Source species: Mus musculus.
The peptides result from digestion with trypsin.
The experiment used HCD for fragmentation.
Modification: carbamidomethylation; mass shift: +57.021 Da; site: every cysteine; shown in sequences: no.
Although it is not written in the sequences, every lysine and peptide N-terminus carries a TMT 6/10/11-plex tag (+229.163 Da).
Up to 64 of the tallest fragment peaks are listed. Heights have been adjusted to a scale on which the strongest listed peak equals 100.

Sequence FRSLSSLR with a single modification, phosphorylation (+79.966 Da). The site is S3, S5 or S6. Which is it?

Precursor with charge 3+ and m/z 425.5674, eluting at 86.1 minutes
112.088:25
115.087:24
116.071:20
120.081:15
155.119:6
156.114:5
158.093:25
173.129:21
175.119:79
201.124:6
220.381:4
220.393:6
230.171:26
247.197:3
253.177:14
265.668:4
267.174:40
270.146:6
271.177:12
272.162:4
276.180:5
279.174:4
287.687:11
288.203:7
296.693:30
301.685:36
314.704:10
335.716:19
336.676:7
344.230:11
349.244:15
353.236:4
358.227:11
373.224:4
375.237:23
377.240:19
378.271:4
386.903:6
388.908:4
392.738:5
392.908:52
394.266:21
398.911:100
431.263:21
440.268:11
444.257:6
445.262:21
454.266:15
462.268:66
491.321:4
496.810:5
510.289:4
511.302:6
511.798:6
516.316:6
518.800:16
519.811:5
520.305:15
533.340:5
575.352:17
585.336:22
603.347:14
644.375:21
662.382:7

Site = S3; peptide = FRS(+79.97)LSSLR. Placement on S3 fits y4 at 462.268 and y5 at 575.352; placement on S5 does not. The ions y3 at 375.237, y4 at 462.268 and y5 at 575.352 fit S3 and not S6.

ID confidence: 0.99
Annotation: 175.12 -> y1, 462.27 -> y4, 392.91 -> prec-H3PO4+++, 267.17 -> b2++, 301.69 -> b3-H3PO4++, 230.17 -> whole tag, 112.09 -> imm. R-NH3, 158.09 -> y1-NH3, 375.24 -> y3, 173.13 -> int LS-CO, 445.26 -> b6-H3PO4++, 644.38 -> y6-H3PO4, 377.24 -> b1, 575.35 -> y5, 349.24 -> a1, 120.08 -> imm. F, 271.18 -> y2-NH3, 358.23 -> b4-H3PO4++, 288.20 -> y2, 444.26 -> y4-H2O, 201.12 -> int LS, 516.32 -> b2-NH3, 533.34 -> b2, 279.17 -> y5-H2O++